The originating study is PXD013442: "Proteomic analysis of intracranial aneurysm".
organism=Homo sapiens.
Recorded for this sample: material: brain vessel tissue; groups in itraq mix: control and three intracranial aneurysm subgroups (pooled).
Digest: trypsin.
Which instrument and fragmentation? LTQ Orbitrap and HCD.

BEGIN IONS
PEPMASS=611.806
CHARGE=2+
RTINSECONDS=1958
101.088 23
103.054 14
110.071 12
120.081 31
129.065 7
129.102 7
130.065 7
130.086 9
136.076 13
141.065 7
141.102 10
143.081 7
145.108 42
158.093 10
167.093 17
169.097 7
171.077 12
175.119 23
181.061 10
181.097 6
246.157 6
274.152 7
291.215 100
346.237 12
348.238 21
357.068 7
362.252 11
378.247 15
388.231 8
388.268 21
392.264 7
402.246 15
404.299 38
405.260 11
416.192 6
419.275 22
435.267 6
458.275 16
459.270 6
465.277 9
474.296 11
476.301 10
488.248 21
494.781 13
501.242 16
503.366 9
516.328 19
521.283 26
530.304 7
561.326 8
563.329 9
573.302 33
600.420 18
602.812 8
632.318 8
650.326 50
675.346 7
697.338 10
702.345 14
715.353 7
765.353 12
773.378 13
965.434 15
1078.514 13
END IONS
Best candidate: (itraq4)-LAEDEAFQR
Estimated confidence: 90%
Next best: none
Formula: C50[13C]3H83N14[15N]O18
Calculated mass: 1221.6112 Da
Intensity explained: 31%
Bond coverage: 6 of 8
Source protein: Plectin (PLEC, Q15149)
Location: 2006-2014
Protein's organism: Homo sapiens
Observed mass: 1221.597 Da
Residues the ladder does not order: A2-E3, F7-Q8
Ion assignments:
F immonium 120.08
intact tag 145.11
y1-NH3 158.09
y1 175.12
b3 458.28
y4 521.28
b4 573.30
precursor-H2O^2 602.81
y5-H2O 632.32
y5 650.33
b5 702.35
y6 765.35
b6 773.38
y8 965.43